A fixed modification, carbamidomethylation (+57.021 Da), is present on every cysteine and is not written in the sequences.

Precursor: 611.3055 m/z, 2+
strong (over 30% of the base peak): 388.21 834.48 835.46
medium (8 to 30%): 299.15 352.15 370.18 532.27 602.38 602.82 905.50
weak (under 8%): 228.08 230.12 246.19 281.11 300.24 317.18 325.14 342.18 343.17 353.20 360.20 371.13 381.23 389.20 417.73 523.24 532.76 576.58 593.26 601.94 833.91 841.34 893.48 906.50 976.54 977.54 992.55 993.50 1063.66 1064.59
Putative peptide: SASAAPADAVSFK (confidence 90%)
PTMs: none; Formula: C53H84N14O19; Bond coverage: 5 of 12; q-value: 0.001; Protein match: Phosphoglycolate phosphatase (AB1Y20_018274, A0AB34JRA4); Protein positions: 39-51; Protein's organism: Prymnesium parvum; Observed mass: 1220.596 Da; Cleavage: one end was not made by the enzyme
Interpreted peaks: {"228.08": "b3-H2O", "246.19": "b3", "299.15": "b4-H2O", "317.18": "b4", "360.20": "a5", "370.18": "b5-H2O", "371.13": "b5-H2O iso1", "381.23": "y3", "388.21": "b5", "389.20": "b5 iso1", "417.73": "y8++", "532.27": "y11++", "602.38": "parent-H2O++", "834.48": "y8", "835.46": "y8 iso1", "841.34": "b10", "905.50": "y9", "906.50": "y9 iso1", "976.54": "y10", "977.54": "y10 iso1", "1063.66": "y11", "1064.59": "y11 iso1"}

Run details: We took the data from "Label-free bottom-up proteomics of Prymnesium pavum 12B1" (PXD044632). Organism: Prymnesium parvum. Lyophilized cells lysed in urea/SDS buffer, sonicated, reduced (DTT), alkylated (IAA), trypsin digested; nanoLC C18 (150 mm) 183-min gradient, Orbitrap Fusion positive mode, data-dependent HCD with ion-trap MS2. Recorded for this sample: strain: 12B1; material: lyophilized cell pellet; extract: tryptic peptides (urea/SDS lysate). Proteins were cut into peptides with trypsin. Acquisition: CID on Orbitrap Fusion. Low-resolution MS/MS; allow 0.5 m/z on fragment masses.